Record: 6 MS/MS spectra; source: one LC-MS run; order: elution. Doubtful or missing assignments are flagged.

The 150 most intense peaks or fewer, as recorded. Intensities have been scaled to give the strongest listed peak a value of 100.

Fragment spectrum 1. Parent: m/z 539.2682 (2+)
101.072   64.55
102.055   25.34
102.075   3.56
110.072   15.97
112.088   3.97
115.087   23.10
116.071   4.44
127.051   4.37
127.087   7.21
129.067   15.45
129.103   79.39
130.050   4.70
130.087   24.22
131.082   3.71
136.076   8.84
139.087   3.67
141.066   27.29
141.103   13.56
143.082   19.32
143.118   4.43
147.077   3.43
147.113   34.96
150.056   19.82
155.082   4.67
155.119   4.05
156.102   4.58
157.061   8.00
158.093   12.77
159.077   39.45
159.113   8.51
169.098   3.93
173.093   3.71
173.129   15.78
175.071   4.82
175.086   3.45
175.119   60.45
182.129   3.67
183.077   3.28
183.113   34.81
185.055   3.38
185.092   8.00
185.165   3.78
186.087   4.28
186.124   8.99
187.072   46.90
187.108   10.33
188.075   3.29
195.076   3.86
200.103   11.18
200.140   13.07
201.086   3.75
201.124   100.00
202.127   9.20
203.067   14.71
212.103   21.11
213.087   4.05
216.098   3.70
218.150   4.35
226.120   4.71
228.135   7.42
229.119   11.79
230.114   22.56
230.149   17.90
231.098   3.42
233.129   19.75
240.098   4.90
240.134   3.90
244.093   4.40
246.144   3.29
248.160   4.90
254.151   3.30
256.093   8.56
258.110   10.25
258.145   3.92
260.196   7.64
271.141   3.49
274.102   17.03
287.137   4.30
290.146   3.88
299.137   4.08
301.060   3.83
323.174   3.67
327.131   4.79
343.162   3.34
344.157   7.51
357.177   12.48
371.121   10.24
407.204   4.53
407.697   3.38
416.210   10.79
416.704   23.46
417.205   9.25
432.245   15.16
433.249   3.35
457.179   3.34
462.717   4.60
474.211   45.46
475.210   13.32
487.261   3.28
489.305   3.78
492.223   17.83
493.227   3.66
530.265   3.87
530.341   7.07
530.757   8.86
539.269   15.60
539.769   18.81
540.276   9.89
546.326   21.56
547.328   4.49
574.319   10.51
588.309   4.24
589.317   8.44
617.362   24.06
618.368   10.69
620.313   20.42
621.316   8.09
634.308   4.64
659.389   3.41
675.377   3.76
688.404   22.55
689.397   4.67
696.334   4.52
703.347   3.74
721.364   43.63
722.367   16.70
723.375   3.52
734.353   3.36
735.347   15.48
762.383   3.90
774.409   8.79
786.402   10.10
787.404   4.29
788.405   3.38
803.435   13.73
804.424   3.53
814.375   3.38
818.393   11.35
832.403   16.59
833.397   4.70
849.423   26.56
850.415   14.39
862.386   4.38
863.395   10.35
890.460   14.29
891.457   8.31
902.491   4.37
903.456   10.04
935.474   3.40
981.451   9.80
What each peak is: {"147.113": "y1 +K", "260.196": "y2 +L", "489.305": "y4 +TQ", "546.326": "y5 +G", "617.362": "y6 +A", "688.404": "y7 +A", "803.435": "y8 +D", "890.460": "y9 +S", "187.072": "b2 +AD", "274.102": "b3 +S", "129.103": "y1-18", "130.087": "y1-17", "786.402": "y8-17", "256.093": "b3-18", "371.121": "b4-18", "159.077": "a2", "101.072": "Q immonium", "102.075": "Q immonium iso1", "188.075": "b2 iso1", "547.328": "y5 iso1", "618.368": "y6 iso1", "787.404": "y8-17 iso1", "788.405": "y8-17 iso2", "891.457": "y9 iso1"}
First choice: ADSDAAGTQLK via the M+1 peak
ID confidence: 0.99

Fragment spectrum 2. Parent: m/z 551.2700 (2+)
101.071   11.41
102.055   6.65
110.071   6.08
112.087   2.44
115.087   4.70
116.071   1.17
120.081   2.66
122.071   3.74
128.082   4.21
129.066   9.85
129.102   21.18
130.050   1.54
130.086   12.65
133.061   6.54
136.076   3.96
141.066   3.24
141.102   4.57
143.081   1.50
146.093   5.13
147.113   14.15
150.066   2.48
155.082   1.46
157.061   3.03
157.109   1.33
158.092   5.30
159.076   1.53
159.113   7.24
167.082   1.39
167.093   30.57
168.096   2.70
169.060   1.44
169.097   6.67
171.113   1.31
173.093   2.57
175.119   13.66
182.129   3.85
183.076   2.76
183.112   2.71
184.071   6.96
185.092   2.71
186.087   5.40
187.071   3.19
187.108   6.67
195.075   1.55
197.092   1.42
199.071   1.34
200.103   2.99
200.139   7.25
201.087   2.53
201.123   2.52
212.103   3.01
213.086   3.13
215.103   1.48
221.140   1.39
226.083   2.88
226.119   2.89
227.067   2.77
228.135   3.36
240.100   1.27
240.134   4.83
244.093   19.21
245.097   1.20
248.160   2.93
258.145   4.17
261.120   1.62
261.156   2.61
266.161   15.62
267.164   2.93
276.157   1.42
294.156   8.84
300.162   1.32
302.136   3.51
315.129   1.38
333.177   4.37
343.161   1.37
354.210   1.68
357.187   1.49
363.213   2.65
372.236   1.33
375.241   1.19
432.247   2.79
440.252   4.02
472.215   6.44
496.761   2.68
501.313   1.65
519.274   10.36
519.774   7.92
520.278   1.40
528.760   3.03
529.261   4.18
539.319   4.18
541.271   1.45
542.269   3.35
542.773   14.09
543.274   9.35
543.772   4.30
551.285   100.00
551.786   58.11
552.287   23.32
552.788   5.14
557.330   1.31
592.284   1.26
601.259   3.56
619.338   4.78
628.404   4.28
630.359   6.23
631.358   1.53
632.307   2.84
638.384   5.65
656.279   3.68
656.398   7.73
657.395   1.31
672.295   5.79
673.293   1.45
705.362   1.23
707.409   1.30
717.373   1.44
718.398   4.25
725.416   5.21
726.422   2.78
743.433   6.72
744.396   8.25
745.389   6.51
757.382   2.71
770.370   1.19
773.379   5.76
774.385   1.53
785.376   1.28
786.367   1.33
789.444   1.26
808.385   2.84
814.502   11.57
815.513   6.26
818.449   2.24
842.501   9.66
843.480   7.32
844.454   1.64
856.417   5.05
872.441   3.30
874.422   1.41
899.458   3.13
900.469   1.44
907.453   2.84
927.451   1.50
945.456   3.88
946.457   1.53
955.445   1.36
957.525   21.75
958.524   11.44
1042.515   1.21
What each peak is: {"147.113": "y1 +K", "276.157": "y2 +E", "333.177": "y3 +G", "808.385": "y7", "907.453": "y8 +V", "294.156": "b2 +[Carbamidomethyl]-HV", "656.279": "b5 +M[Oxidation]TN", "129.102": "y1-18", "130.086": "y1-17", "258.145": "y2-18", "592.284": "b5-64", "705.362": "b6-64", "167.093": "a1", "266.161": "a2", "519.274": "prec-64^2", "542.269": "prec-18^2", "102.055": "E immonium", "110.071": "H immonium", "168.096": "a1 iso1", "267.164": "a2 iso1", "519.774": "prec-64^2 iso1", "520.278": "prec-64^2 iso2"}
First choice: [Carbamidomethyl]-HVM[Oxidation]TNLGEK
ID confidence: 0.45
Competing matches: H[Carbamidomethyl]VM[Oxidation]TNLGEK (0.25)

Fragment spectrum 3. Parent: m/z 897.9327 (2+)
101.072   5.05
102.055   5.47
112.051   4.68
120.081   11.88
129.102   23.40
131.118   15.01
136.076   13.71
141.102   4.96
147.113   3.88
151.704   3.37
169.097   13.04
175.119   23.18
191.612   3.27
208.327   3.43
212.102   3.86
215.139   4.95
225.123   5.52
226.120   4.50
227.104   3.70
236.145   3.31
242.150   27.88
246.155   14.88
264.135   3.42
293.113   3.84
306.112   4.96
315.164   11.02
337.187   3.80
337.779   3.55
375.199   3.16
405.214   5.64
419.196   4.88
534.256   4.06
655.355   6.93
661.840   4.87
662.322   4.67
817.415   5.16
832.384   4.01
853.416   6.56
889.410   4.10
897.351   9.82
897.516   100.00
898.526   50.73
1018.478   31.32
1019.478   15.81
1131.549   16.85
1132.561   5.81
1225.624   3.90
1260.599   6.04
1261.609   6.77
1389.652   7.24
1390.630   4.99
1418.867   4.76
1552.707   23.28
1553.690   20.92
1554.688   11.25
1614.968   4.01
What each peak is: {"175.119": "y1 +R", "246.155": "y2 +A", "375.199": "y3 +E", "1018.478": "y9", "1131.549": "y10 +L", "1260.599": "y11 +E", "1389.652": "y12 +E", "1552.707": "y13 +Y", "242.150": "b2 +IQ", "405.214": "b3 +Y", "534.256": "b4 +E", "832.384": "y14-17^2", "225.123": "b2-17", "293.113": "int YE", "101.072": "Q immonium", "102.055": "E immonium", "136.076": "Y immonium", "1019.478": "y9 iso1", "1132.561": "y10 iso1", "1261.609": "y11 iso1"}
First choice: IQYEELSDEQIAEAR via the M+1 peak
ID confidence: 0.99

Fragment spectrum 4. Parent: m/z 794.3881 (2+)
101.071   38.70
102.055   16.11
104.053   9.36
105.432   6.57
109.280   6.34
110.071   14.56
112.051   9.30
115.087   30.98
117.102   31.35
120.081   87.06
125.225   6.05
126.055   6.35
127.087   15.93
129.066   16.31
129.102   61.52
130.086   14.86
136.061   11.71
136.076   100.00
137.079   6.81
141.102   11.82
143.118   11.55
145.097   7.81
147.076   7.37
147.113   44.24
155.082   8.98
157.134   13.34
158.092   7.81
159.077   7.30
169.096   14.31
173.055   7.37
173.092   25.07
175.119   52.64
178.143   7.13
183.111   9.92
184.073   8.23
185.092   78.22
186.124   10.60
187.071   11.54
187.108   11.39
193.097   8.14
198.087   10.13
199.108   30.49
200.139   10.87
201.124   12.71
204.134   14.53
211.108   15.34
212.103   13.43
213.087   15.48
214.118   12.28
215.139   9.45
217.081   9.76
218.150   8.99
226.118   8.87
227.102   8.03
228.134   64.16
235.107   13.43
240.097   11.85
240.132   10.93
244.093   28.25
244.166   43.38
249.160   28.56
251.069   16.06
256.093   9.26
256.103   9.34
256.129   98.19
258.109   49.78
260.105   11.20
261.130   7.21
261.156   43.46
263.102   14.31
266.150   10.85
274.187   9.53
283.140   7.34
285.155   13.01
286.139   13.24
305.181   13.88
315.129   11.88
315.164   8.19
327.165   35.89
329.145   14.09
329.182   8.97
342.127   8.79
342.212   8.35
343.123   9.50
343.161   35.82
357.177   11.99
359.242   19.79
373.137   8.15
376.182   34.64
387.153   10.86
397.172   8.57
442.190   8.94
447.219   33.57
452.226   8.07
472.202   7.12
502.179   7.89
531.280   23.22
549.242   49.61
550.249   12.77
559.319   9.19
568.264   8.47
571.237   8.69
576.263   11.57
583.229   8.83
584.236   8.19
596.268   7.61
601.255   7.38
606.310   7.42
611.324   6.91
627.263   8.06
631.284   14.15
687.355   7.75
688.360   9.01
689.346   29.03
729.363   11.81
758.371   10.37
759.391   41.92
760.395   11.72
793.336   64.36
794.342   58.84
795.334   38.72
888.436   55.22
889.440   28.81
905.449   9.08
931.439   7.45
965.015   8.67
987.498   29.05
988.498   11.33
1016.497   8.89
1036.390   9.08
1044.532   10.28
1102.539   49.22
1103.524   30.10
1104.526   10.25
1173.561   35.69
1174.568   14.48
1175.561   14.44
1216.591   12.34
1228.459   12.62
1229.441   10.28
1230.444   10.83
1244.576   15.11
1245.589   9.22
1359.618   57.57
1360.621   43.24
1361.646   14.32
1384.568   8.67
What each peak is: {"175.119": "y1 +R", "359.242": "y3 +AL", "559.319": "y5 +AE", "688.360": "y6 +E", "759.391": "y7 +A", "888.436": "y8 +E", "987.498": "y9 +V", "1102.539": "y10 +D", "1173.561": "y11 +A", "1359.618": "y13 +DA", "228.134": "b2 +VQ", "343.161": "b3 +D", "158.092": "y1-17", "342.212": "y3-17", "211.108": "b2-17", "397.172": "b4-17", "583.229": "b6-17", "200.139": "a2", "315.164": "a3", "258.109": "int DAA", "286.139": "int ADV", "315.129": "int QDA", "357.177": "int AADV", "373.137": "int DAAD", "101.071": "Q immonium", "102.055": "E immonium", "584.236": "b6-17 iso1", "760.395": "y7 iso1", "889.440": "y8 iso1", "988.498": "y9 iso1", "1174.568": "y11 iso1", "1175.561": "y11 iso2", "1360.621": "y13 iso1"}
First choice: VQDAADVEAEAEALR via the M+1 peak
ID confidence: 0.99

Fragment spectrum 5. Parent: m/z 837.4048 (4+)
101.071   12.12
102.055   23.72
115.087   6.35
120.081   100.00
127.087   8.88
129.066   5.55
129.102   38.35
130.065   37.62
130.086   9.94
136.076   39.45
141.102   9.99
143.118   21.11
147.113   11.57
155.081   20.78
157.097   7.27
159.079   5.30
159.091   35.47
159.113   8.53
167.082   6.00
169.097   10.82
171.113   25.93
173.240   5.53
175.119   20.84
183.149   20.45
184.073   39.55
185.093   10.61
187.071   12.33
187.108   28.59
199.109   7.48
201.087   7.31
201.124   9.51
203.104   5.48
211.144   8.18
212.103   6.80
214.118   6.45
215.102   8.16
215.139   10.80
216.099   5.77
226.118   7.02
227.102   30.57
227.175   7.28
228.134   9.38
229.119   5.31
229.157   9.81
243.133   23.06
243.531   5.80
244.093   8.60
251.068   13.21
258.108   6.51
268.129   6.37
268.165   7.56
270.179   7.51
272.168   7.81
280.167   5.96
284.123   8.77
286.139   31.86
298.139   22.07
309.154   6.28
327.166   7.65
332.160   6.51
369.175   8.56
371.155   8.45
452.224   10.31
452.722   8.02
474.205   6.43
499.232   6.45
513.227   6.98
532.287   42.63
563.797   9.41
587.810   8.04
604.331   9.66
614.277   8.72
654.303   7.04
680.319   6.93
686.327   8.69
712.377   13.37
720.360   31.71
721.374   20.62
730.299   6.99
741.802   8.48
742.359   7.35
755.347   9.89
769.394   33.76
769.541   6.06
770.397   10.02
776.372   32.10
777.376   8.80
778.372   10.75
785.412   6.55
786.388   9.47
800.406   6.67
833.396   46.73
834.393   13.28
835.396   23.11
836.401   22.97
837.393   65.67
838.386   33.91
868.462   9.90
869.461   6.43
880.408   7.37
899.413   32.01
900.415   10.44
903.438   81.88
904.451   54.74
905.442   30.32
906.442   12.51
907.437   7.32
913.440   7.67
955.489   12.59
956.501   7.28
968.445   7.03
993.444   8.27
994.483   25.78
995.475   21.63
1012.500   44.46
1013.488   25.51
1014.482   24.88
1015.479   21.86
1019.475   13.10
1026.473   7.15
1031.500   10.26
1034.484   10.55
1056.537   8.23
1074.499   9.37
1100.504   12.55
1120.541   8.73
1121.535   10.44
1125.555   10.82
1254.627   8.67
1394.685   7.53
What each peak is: {"175.119": "y1 +R", "272.168": "y2 +P", "532.287": "y4 +PY", "776.372": "y6 +PM[Oxidation]", "833.396": "y7 +G", "1120.541": "y10 +TSV", "157.097": "b2 +VG", "899.413": "b10", "1012.500": "b11 +I", "1254.627": "b13 +IE", "712.377": "y6-64", "769.394": "y7-64", "868.462": "y8-64", "994.483": "b11-18", "129.102": "a2", "258.108": "int DAA", "284.123": "int EGP", "298.139": "int PEA", "327.166": "int GTPA", "371.155": "int PASD", "513.227": "int PASDAA", "102.055": "E immonium", "136.076": "Y immonium", "159.091": "W immonium", "770.397": "y7-64 iso1", "777.376": "y6 iso1", "778.372": "y6 iso2", "834.393": "y7 iso1", "835.396": "y7 iso2", "836.401": "y7 iso3", "869.461": "y8-64 iso1", "900.415": "b10 iso1", "1121.535": "y10 iso1"}
First choice: VGTPASDAAEIIELTEGPEASWTSVGPM[Oxidation]PYPR via the M+2 peak
ID confidence: 0.85

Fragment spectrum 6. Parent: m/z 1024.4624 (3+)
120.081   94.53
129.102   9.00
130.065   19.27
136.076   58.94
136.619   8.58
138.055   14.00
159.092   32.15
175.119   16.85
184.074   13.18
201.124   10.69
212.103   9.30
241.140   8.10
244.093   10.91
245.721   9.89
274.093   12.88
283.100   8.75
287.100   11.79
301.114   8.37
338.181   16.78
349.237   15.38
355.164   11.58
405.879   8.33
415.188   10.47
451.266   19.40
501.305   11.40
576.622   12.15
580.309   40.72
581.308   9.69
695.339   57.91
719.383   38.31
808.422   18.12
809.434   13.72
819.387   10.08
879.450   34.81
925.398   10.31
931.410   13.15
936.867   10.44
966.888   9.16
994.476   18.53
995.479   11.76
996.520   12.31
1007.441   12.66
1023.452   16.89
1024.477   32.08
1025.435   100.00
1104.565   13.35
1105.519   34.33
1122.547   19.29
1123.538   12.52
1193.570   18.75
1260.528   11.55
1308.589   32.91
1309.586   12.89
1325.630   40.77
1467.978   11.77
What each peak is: {"175.119": "y1 +R", "338.181": "y2 +Y", "451.266": "y3 +L", "580.309": "y4 +E", "695.339": "y5 +D", "808.422": "y6 +I", "879.450": "y7 +A", "994.476": "y8 +D", "1122.547": "y9 +Q", "1193.570": "y10 +A", "1308.589": "y11 +D", "287.100": "b3 +GND", "1105.519": "y9-17", "244.093": "int QD", "301.114": "int AND", "120.081": "F immonium", "136.076": "Y immonium", "159.092": "W immonium", "581.308": "y4 iso1", "995.479": "y8 iso1", "1309.586": "y11 iso1"}
First choice: GNDWFLLANDFASYM[Oxidation]DAQDAIDELYR via the M+2 peak
ID confidence: 0.70
Competing matches: GNDW[Oxidation]FLLANDFASYMDAQDAIDELYR via the M+2 peak (0.15)

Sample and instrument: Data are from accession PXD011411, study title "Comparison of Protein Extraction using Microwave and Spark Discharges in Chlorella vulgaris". The sample comes from Chlorella vulgaris. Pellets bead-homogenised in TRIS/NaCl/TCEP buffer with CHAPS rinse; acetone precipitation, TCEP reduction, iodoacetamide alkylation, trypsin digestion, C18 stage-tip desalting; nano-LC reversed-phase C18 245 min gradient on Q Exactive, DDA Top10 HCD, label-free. Conditions of this sample: material: whole cells; treatment: spark discharge; extract: pellet; time: directly processed. Peptides were produced with trypsin as the protease. MS2 spectra: HCD, acquired on Q Exactive.